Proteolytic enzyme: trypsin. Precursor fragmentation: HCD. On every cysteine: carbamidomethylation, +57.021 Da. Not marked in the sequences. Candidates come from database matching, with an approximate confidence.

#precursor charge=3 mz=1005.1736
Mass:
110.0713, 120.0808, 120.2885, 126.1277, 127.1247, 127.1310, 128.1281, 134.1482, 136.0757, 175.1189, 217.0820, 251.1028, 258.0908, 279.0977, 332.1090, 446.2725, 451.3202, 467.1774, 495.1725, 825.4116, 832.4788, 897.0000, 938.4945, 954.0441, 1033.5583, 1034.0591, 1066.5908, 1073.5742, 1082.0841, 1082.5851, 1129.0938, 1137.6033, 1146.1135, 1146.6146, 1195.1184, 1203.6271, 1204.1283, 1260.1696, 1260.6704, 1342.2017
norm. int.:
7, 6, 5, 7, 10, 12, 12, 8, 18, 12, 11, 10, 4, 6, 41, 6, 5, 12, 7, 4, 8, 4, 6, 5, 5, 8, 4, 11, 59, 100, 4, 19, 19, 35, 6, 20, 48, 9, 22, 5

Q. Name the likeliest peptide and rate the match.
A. TDDYLDQPCLETINRIKLYSESLAR
Assignment confidence: 99%

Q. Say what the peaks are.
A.
136.08 imm(Y)
175.12 y_1
217.08 b_2
251.10 int(YS)
258.09 int(PC)
279.10 int(DY)
332.11 b_3
446.27 y_4
467.18 a_4
495.17 b_4
825.41 y_7
832.48 y_14^2+
897.00 y_15^2+
938.49 y_8
1033.56 y_17^2+
1034.06 y_17^2+ 13C
1066.59 y_9
1073.57 y_18-NH3^2+
1082.08 y_18^2+
1082.59 y_18^2+ 13C
1137.60 y_19-NH3^2+
1146.11 y_19^2+
1146.61 y_19^2+ 13C
1195.12 y_20-NH3^2+
1203.63 y_20^2+
1204.13 y_20^2+ 13C
1260.17 y_21^2+
1260.67 y_21^2+ 13C

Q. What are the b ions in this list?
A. b2, b3 and b4.

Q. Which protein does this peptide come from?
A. Rab GDP dissociation inhibitor alpha (Gdi1, P50396, Mus musculus), residues 194 to 218.

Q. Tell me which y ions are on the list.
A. y1, y4, y7, y8, y9, y14, y15, y17, y18, y19, y20 and y21.

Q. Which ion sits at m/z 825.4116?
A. The ion y_7 gives the peak at m/z 825.4116; it corresponds to the last 7 residues (YSESLAR), charge 1+.